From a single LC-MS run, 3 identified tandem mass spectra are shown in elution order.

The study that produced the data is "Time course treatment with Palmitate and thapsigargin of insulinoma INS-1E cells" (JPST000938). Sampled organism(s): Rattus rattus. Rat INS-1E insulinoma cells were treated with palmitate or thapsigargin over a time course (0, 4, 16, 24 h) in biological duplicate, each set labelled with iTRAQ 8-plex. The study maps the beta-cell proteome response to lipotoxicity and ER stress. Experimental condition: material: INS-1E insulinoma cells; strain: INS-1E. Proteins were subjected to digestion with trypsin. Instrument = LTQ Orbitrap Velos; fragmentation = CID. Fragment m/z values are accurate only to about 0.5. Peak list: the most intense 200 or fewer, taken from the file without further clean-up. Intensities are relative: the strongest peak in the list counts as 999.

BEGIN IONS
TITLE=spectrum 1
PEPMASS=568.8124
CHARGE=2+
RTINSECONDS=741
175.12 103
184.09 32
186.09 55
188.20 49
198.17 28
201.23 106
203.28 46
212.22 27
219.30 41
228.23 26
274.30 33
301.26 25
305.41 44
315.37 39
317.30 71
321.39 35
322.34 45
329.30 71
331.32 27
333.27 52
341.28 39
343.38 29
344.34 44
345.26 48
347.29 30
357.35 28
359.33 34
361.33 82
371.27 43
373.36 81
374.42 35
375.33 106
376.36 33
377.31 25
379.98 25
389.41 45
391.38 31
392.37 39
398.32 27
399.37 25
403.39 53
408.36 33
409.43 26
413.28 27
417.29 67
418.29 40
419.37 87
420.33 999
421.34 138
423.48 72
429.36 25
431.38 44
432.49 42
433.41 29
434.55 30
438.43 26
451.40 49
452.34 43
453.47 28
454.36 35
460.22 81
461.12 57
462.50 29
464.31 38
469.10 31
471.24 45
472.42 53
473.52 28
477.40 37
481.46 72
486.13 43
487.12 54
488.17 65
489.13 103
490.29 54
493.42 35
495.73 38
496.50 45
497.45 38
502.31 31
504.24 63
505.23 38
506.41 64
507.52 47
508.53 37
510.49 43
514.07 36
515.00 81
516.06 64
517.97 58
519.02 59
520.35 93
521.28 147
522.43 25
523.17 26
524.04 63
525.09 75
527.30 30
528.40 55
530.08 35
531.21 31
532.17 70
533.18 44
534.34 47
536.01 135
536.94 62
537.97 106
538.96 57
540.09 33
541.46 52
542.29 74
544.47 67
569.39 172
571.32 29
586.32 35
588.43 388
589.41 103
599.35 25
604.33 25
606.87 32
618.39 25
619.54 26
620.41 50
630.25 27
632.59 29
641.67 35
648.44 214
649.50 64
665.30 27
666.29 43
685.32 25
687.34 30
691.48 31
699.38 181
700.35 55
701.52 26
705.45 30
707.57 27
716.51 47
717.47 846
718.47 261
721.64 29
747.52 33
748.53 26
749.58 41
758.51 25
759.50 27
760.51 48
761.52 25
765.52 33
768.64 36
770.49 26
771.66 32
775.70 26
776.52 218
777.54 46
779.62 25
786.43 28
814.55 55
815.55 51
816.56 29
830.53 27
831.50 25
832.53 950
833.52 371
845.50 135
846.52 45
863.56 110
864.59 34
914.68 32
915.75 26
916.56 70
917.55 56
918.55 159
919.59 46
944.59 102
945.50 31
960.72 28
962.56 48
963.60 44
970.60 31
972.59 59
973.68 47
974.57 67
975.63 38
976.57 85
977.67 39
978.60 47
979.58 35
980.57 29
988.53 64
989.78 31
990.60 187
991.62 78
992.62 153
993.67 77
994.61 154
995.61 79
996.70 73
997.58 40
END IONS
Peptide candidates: {"(itraq8)-DEVQSVR": "99%"}
Mods: an iTRAQ 8-plex tag on the N-terminus; Elemental formula: C40[13C]7H81N14[15N]O17
Fragment assignments: y1 (175.12) | y2 (274.30) | y3 (361.33) | b1 (420.33) | b1 isotope (421.34) | a2 (521.28) | y5 (588.43) | y5 isotope (589.41) | a3 (620.41) | b3 (648.44) | b3 isotope (649.50) | y6 (717.47) | y6 isotope (718.47) | b4-H2O (758.51) | b4 (776.52) | b4 isotope (777.54) | b5-H2O (845.50) | b5 (863.56) | b5 isotope (864.59) | b6-H2O (944.59) | b6 (962.56)

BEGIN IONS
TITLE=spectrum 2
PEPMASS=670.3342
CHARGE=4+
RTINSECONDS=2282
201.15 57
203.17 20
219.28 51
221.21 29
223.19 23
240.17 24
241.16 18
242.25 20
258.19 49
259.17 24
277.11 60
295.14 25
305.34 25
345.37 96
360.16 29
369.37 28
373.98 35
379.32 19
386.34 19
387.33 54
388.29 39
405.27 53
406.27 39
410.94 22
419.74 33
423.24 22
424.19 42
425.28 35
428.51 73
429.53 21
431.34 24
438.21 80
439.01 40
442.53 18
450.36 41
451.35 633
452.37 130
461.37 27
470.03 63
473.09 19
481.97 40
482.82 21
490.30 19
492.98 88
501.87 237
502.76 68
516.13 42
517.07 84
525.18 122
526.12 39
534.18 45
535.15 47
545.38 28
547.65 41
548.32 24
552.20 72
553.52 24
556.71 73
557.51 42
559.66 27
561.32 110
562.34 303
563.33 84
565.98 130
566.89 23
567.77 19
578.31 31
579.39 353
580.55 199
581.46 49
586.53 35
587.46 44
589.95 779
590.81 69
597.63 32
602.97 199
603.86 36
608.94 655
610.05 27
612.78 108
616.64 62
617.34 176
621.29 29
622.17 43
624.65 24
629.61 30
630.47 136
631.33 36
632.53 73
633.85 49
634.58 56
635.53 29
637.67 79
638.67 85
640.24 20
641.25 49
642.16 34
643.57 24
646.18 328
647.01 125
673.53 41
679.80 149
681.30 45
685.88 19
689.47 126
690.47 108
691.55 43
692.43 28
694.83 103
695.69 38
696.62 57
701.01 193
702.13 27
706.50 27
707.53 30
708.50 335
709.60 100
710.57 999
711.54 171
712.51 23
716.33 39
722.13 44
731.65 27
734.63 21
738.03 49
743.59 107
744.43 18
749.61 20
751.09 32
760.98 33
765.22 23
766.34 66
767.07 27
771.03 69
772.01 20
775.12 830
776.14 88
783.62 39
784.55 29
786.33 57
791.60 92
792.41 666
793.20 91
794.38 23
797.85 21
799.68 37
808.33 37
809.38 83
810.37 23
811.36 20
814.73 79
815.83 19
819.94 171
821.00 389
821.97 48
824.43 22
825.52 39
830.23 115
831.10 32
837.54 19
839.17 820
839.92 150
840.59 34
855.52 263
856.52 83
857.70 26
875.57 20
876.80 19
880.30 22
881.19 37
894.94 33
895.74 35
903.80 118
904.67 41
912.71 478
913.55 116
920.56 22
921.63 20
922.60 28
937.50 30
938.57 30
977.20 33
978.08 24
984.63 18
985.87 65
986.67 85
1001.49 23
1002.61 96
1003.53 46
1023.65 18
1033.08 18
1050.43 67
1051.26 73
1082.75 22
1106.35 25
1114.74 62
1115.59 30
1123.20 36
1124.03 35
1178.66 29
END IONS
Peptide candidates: {"(itraq8)-RLDGESSELQEQM(ox)M(ox)EQK(itraq8)": "99%"}
Mods: an iTRAQ 8-plex tag on the N-terminus, oxidation on M13, oxidation on M14 and an iTRAQ 8-plex tag on K17; Elemental formula: C95[13C]14H184N30[15N]2O41S2
Fragment assignments: b3++ (345.37) | y1 (451.35) | y1 isotope (452.37) | b1 (461.37) | y5++ (501.87) | y2-H2O (561.32) | y6++ (565.98) | y2 (579.39) | b8++ (589.95) | y7++ (630.47) | b9++ (646.18) | b3 (689.47) | y8++ (694.83) | y3 (708.50) | y3 isotope (709.60) | b10++ (710.57) | b11++ (775.12) | b12++ (839.17) | y4 (855.52) | y4 isotope (856.52) | b13++ (912.71) | y5 (1002.61) | y5 isotope (1003.53) | b8 (1178.66)

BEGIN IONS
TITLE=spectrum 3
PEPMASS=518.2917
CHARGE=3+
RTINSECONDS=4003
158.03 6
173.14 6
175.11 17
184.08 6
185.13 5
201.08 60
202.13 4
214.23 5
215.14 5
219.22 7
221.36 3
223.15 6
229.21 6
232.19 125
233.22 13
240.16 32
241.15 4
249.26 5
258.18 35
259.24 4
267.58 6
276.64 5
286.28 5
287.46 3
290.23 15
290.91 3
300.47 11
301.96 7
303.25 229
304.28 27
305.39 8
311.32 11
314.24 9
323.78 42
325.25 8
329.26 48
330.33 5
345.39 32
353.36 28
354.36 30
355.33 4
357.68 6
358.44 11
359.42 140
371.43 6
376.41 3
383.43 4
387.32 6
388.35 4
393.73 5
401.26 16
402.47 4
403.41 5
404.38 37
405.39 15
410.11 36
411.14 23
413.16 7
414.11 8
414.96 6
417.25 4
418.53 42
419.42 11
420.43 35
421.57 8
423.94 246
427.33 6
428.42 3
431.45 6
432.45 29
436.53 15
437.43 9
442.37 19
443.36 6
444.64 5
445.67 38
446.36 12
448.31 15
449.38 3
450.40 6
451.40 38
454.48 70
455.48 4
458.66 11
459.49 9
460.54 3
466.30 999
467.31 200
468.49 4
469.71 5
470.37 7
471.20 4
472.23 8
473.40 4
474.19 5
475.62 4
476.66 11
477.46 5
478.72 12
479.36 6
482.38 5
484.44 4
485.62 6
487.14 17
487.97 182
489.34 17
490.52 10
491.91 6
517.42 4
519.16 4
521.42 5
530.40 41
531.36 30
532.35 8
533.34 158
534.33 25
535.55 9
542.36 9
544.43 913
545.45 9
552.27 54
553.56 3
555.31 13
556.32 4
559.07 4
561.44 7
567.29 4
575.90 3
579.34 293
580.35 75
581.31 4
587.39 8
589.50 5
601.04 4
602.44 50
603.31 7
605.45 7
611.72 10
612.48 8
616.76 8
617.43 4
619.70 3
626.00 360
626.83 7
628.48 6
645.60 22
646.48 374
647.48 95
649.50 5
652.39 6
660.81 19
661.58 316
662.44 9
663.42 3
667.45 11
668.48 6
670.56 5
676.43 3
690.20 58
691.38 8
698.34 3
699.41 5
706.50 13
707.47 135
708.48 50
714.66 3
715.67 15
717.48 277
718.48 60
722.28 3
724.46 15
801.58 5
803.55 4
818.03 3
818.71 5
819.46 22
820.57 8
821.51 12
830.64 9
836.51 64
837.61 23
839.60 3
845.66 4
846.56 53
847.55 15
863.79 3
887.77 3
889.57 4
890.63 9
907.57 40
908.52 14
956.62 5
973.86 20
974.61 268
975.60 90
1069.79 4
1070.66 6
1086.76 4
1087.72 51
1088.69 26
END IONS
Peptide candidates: {"(itraq8)-DLLAEQLYAGR": "99%"}
Mods: an iTRAQ 8-plex tag on the N-terminus; Elemental formula: C62[13C]7H113N18[15N]O21
Fragment assignments: y2 (232.19) | y3 (303.25) | y6++ (354.36) | b4++ (359.42) | b1 (420.43) | b1 isotope (421.57) | b5++ (423.94) | y8++ (454.48) | y4 (466.30) | y4 isotope (467.31) | b6++ (487.97) | b2 (533.34) | b2 isotope (534.33) | b7++ (544.43) | y5 (579.34) | y5 isotope (580.35) | b8++ (626.00) | b3 (646.48) | b3 isotope (647.48) | b9++ (661.58) | y6 (707.47) | y6 isotope (708.48) | b4 (717.48) | b4 isotope (718.48) | y7-NH3 (819.46) | y7-NH3 isotope (820.57) | y7 (836.51) | y7 isotope (837.61) | b5 (846.56) | b5 isotope (847.55) | y8 (907.57) | y8 isotope (908.52) | b6 (974.61) | b6 isotope (975.60) | b7 (1087.72) | b7 isotope (1088.69)